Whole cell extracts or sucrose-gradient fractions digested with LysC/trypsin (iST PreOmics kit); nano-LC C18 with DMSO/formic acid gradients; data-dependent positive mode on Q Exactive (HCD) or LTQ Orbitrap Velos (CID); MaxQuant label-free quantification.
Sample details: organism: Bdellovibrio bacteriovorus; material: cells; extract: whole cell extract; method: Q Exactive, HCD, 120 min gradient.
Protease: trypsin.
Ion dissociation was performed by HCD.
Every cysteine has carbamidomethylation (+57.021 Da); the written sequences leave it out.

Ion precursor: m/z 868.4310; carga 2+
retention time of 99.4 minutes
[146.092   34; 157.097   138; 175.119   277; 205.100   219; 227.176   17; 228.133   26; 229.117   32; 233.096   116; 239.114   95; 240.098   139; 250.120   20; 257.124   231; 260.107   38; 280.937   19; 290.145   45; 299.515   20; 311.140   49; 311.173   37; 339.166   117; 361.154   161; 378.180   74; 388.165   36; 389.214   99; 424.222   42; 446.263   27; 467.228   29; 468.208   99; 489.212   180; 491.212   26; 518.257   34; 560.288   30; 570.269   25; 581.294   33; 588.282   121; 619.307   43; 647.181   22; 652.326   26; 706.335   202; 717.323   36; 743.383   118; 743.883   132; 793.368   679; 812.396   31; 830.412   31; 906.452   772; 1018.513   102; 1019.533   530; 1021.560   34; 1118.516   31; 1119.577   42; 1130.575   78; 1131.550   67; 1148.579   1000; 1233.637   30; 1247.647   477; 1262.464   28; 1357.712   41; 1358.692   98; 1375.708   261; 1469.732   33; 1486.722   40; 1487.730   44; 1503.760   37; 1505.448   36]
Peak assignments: y1 175.12, a2 205.10, IL internal 227.18, QV internal 228.13, VE internal 229.12, b2 233.10, QQ internal 257.12, MQ internal 260.11, y2 290.15, b3 361.15, MQQ internal 388.17, y3 389.21, b4 489.21, y4 518.26, a5 560.29, b5-H2O 570.27, b5 588.28, y5 619.31, y6 706.34, b6 717.32, y13-H2O 2+ 743.38, y13-H2O 2+ isotope 743.88, y7 793.37, b7-H2O 812.40, b7 830.41, y8 906.45, y9 1019.53, y10-H2O 1130.58, y10-NH3 1131.55, y10 1148.58, y11 1247.65, y12 1375.71, y13 1503.76
Putative IDs:
1. TMQQVEILSSTEVDR: secure, 99%
Modified residues: none; Molecular formula: C71H122N20O28S; Mass error: +0.9 ppm; Explained intensity: 79%; Bond coverage: 13 of 14; Source protein: Thiamine ABC transporter substrate-binding protein (B9G79_15440, A0A1Z3NBN7); Precursor neutral mass: 1734.847 Da